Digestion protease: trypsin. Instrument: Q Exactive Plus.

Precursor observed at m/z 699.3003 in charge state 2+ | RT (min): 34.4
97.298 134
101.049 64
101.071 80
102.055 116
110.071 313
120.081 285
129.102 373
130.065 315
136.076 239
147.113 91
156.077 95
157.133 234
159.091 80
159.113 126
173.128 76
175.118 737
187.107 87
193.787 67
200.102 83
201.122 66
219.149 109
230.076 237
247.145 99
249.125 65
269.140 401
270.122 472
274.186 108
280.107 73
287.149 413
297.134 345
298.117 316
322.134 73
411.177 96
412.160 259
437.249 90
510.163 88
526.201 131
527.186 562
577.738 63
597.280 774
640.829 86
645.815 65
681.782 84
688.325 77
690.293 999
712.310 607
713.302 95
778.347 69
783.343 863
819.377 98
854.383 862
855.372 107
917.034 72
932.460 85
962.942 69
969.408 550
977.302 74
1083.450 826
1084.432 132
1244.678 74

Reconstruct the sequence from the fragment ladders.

From precursor m/z 699.3003 and charge 2+, the neutral mass comes to 1396.586 Da.

y series, C-terminal end first, starting from the mass of water plus a proton (19.018):
y1 175.118: +156.100 = R
y2 274.186: +99.068 = V
y3 437.249: +163.063 = Y
y4 597.280: +160.031 = C(+57.02)
y5 712.310: +115.030 = D
y6 783.343: +71.033 = A
y7 854.383: +71.040 = A
y8 969.408: +115.025 = D
y9 1083.450: +114.042 = N
Final y -> MH+: 314.14 = tentatively Q + W, order unknown

Together the steps give <gap 314.14>NDAADC[+57.0215]YVR, with each open stretch written as its mass.

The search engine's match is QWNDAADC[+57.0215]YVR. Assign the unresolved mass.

QW accounts for the 314.14 gap (calc. 314.138).
Calculated mass 1396.583 Da; observed 1396.586 Da.

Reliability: confident
Ion assignments:
101.071,a1
136.076,imm. Y
159.091,imm. W
175.118,y1
230.076,ND internal
274.186,y2
287.149,a2
297.134,b2-H2O
298.117,b2-NH3
411.177,b3-H2O
412.160,b3-NH3
437.249,y3
510.163,ADC[+57.0215]Y internal
526.201,b4-H2O
527.186,b4-NH3
597.280,y4
690.293,p-H2O(2+)
712.310,y5
783.343,y6
854.383,y7
969.408,y8
1083.450,y9